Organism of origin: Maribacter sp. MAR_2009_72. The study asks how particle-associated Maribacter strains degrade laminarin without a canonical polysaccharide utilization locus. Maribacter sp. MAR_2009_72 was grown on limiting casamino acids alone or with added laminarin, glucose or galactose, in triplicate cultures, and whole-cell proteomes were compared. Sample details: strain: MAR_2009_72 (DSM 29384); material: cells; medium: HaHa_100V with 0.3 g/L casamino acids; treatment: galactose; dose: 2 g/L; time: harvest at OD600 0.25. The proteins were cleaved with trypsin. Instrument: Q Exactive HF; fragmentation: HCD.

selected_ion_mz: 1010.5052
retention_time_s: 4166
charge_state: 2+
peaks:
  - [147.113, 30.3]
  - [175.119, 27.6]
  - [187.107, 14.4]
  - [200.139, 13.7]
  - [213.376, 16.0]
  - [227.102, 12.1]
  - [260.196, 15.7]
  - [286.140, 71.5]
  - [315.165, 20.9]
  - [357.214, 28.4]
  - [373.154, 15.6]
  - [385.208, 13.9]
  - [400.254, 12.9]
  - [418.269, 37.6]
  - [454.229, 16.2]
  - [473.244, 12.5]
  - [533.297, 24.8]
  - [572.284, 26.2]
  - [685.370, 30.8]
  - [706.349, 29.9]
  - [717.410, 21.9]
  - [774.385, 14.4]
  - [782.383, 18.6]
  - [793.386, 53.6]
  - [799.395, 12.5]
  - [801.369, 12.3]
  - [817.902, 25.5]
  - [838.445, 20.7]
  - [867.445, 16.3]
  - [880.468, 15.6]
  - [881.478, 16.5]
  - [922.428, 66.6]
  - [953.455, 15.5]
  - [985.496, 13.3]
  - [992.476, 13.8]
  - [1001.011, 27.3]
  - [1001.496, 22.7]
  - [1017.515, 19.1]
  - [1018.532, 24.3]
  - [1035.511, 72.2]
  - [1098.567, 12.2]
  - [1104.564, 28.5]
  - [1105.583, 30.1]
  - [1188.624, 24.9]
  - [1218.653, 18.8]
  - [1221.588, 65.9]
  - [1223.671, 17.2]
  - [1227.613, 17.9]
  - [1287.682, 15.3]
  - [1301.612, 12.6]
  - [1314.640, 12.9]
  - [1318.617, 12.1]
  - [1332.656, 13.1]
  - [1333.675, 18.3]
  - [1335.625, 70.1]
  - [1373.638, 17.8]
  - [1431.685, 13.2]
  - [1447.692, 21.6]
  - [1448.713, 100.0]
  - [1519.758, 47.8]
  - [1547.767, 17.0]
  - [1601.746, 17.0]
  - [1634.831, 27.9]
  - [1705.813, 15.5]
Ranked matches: {"KADWALNWIESPSFAER": "99%"}
Modifications: none | Molecular formula: C93H134N24O27 | Calculated mass: 2018.9850 Da | Error: +5.4 ppm | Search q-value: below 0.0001 | Protein match: ribonucleoside-diphosphate reductase (SAMN05192540_1339, A0A1H4LKT8) | Position in protein: 143-159 | Observed mass: 2018.996 Da
Peak assignments:
1448.71 y12
1035.51 y9
1335.63 y11
922.43 y8
1221.59 y10
793.39 y7
1519.76 y13
685.37 b6
706.35 y6
175.12 y1
572.28 b5
1001.50 precursor-H2O²⁺
315.17 b3
1017.52 y9-H2O
782.38 b7-NH3
1227.61 b10
1705.81 y14
200.14 b2
985.50 b8
1431.69 y12-NH3
1314.64 b11
799.40 b7
1098.57 b9
1318.62 y11-NH3
Probably co-isolated: LGDVSVDDLSHYAIDGTIK (2+, m/z 1009.51): y1 147.11, y2 260.20, b3 286.14, b4 385.21, y7 717.41, y10 1104.56